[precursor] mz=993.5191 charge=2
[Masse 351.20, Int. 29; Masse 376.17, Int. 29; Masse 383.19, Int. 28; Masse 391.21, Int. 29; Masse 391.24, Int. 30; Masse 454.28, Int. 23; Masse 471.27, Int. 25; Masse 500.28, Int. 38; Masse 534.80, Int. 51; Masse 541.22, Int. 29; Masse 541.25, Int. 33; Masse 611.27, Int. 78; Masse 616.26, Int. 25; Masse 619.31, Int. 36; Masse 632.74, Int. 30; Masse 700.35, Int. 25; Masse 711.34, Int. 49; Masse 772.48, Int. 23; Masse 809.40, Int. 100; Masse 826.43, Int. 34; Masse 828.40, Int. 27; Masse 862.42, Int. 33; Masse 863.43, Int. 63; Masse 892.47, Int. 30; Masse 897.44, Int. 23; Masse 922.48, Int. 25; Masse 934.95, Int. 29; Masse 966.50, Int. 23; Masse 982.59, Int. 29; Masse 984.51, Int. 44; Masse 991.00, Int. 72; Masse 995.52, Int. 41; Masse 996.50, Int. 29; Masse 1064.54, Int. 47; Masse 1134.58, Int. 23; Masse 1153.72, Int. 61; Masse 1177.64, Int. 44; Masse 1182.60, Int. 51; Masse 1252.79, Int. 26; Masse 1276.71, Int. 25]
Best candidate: [Gln->pyro-Glu]-QGEIEAVVIATGVHTFFGK 0.75 or [Gln->pyro-Glu]-QGELEAVVIATGVHTFFGK 0.10
Measured neutral mass: 1985.024 Da
Peaks accounted for, taking the likeliest candidate:
  351.20 y3
  611.27 b6
  809.40 b8
  892.47 y8
  922.48 b9
  984.51 parent-H2O++
  1064.54 y10
  1134.58 b12-NH3
  1177.64 y11
  1276.71 y12

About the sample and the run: The biological source of the sample is Arabidopsis thaliana. GS-tagged KNL2 was affinity-purified on IgG magnetic beads from PSB-D cell extracts, separated by SDS-PAGE, and the gel lanes were sliced and digested in-gel with trypsin. Peptides were run on a C18 nanoLC coupled to a maXis plus UHR-QTOF with DDA and CID. Experimental condition: extract: IgG bead affinity purification, in-gel tryptic digest. Proteins were proteolysed with trypsin. The experiment used maXis as its mass spectrometer.